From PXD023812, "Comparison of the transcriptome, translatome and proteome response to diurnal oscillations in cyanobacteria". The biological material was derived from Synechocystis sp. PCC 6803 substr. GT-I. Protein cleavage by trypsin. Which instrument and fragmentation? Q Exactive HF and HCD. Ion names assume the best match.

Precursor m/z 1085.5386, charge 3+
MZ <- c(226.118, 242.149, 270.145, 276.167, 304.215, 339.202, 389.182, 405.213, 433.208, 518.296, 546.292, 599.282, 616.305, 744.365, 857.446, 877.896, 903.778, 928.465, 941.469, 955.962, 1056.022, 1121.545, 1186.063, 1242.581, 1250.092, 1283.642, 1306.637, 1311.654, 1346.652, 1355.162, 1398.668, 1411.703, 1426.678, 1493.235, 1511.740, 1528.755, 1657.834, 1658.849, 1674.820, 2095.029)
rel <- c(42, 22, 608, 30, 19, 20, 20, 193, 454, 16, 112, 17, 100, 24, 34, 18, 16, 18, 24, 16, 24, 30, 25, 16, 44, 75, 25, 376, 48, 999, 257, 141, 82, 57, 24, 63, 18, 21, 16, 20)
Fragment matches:
276.167  y2 +TR
405.213  y3 +E
616.305  y5 +PN
744.365  y6 +Q
857.446  y7 +L
1311.654  y11
1426.678  y12 +D
955.962  y16^2+
1056.022  y18^2+ +SI
1121.545  y19^2+ +M
1186.063  y20^2+ +E
1250.092  y21^2+ +Q
1306.637  y22^2+ +I
1355.162  y23^2+ +P
1411.703  y24^2+ +I
1493.235  y25^2+ +Y
1528.755  y26^2+ +A
270.145  b3 +[+26.0157]-TAA
433.208  b4 +Y
546.292  b5 +I
599.282  y5-17
1346.652  y23-17^2+
242.149  a3
518.296  a5
226.118  QP internal
339.202  PIQ internal
Matches:
  [+26.0157]-TAAYIPIQEMSINRVDDPEEVLQPNETR, fairly high
Bond coverage: 17 of 27; Protein match: Small ribosomal subunit protein bS1A (rps1A, P73530); Organism: Synechocystis sp.; Measured neutral mass: 3253.594 Da; Order not shown by the fragments: T1-A2, S11-I12, N13-D16, P18-V21, P24-N25, T27-R28